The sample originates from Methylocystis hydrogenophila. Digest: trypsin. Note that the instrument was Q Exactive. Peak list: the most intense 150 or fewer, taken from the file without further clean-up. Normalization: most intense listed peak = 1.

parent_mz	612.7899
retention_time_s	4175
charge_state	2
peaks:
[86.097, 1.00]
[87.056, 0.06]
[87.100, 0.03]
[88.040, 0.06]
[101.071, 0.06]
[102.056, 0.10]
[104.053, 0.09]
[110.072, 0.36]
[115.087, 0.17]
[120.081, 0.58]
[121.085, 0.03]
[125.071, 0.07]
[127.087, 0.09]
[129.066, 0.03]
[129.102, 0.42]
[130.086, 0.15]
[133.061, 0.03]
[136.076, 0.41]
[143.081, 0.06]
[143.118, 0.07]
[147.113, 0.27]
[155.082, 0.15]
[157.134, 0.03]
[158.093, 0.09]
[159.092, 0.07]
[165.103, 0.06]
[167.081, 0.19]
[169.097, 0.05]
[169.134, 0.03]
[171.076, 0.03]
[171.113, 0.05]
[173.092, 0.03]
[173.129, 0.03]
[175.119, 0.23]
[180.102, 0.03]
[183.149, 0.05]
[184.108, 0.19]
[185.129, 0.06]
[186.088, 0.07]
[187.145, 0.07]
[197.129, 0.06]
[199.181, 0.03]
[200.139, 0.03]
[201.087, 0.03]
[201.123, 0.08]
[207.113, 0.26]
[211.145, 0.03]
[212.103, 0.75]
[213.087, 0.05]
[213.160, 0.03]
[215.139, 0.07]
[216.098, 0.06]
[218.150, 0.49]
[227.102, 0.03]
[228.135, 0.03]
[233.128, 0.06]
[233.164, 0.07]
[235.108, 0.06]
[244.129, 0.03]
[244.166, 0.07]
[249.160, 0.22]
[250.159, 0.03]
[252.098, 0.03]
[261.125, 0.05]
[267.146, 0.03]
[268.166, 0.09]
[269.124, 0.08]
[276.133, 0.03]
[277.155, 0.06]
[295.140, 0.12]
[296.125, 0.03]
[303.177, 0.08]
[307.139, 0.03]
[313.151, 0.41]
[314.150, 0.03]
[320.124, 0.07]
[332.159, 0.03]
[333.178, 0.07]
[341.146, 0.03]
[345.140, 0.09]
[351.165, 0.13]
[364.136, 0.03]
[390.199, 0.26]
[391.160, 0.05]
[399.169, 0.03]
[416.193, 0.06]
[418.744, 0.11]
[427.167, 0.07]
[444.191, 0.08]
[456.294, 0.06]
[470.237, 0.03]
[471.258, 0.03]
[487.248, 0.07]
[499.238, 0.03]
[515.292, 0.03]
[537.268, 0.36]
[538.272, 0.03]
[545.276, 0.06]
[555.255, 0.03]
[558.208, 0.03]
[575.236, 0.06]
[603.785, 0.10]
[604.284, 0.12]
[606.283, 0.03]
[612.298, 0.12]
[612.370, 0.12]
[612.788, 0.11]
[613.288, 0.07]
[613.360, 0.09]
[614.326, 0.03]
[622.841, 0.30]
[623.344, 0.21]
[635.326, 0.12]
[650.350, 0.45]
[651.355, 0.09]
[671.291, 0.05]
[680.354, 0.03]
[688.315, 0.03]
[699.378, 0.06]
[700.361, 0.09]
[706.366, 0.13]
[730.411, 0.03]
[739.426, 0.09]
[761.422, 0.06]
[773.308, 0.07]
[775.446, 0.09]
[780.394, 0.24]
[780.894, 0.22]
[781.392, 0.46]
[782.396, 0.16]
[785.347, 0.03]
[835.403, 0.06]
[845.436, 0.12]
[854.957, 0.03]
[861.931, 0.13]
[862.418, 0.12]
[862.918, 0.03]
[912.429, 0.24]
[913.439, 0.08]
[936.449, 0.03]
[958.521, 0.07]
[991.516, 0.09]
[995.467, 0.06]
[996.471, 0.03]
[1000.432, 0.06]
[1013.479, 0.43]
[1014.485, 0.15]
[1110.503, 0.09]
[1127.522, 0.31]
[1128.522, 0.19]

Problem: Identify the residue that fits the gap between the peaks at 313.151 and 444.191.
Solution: That is a gap of 131.040, so it matches methionine (M) (residue mass 131.040).

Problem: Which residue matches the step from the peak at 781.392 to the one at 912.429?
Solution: Observed difference: 131.037. Matching residue: methionine (M). Residue mass: 131.040.

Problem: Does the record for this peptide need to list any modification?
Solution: No, none.

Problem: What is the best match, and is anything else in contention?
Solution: PNTMMLFGDAK - 99%

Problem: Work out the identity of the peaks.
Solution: immonium L/I 86.097 | b2 212.103 | immonium F 120.081 | y2 218.150 | y7 781.392 | y6 650.350 | y9 1013.479 | y1-H2O 129.102 | b3 313.151 | y5 537.268 | y10 1127.522 | y1 147.113 | y4 390.199 | y8 912.429 | y10 isotope 1128.522 | a2 184.108 | y7 isotope 782.396 | y9 isotope 1014.485 | y1-NH3 130.086 | parent-NH3++ 604.284 | b3-H2O 295.140 | parent++ 612.788 | parent-H2O++ 603.785 | y10-NH3 1110.503 | immonium M 104.053 | y6 isotope 651.355 | y2-NH3 201.123 | b4 444.191 | y8 isotope 913.439 | y3 333.178 | int FGD 320.124 | parent++ isotope 613.288 | b4-NH3 427.167 | int NT 216.098 | b5 575.236 | immonium D 88.040 | immonium N 87.056 | y9-H2O 995.467 | a4 416.193 | int FGDA 391.160 | b6-NH3 671.291 | y5 isotope 538.272 | int TMM 364.136 | y10-H2O++ 555.255 | b5-NH3 558.208 | immonium L/I isotope 87.100 | b3-NH3 296.125 | y2-H2O 200.139 | immonium F isotope 121.085 | b6 688.315 | y9-H2O isotope 996.471

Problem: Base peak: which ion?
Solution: m/z 86.097 corresponds to immonium L/I, i.e. the immonium ion of leucine or isoleucine.

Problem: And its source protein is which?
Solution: NAD(P) transhydrogenase subunit beta (LMG27198_07560, A0A9W6LR01, Methylocystis echinoides), residues 443 to 453; it is shared, with other genes numbering 2.

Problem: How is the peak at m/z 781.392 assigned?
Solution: The peak at m/z 781.392 belongs to y7, i.e. the last 7 residues (MLFGDAK), charge 1+.

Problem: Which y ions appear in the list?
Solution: y1, y2, y3, y4, y5, y6, y7, y8, y9 and y10.